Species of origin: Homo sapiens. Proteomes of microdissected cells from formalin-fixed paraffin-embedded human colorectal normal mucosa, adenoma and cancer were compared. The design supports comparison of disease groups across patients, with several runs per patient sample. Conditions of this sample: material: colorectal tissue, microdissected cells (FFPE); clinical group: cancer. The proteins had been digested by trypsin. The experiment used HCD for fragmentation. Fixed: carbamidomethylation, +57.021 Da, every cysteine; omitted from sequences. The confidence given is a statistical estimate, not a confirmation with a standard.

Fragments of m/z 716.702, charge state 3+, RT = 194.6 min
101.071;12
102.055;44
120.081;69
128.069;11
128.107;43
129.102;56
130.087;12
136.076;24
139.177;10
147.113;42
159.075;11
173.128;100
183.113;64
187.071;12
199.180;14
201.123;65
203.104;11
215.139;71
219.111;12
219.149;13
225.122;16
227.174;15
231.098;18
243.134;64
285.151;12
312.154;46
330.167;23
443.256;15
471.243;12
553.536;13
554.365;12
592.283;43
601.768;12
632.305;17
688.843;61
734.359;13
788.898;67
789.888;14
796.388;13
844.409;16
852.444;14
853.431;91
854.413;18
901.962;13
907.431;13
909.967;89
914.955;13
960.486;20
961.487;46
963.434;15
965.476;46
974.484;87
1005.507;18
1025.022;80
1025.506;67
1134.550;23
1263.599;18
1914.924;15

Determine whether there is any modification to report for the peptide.
No.

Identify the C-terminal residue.
Lysine (K).

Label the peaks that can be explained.
a2 = 173.128, y14²⁺ = 853.431, y15²⁺ = 909.967, y16²⁺ = 974.484, y17²⁺ = 1025.022, EL-CO internal = 215.139, y13²⁺ = 788.898, b2 = 201.123, EL internal = 243.134, b2-H2O = 183.113, y11²⁺ = 688.843, y1-H2O = 129.102, y16-H2O²⁺ = 965.476, b3-H2O = 312.154, imm. E = 102.055, y4 = 592.283, y1 = 147.113, b3 = 330.167, y9 = 1134.550, y8 = 1005.507, y10 = 1263.599, TE internal = 231.098, y10²⁺ = 632.305, y14-H2O²⁺ = 844.409, EL-H2O internal = 225.122, LL internal = 227.174, b4 = 443.256, LL-CO internal = 199.180, y1-NH3 = 130.087, imm. Q = 101.071, TE-CO internal = 203.104

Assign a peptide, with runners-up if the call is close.
- VTELESLLEETQAICREK (99%)

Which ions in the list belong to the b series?
b2, b3 and b4.

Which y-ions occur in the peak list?
y1, y4, y8, y9, y10, y11, y13, y14, y15, y16 and y17.

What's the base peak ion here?
Peak m/z 173.128 -> a2: the first 2 residues (VT), charge 1+, minus CO.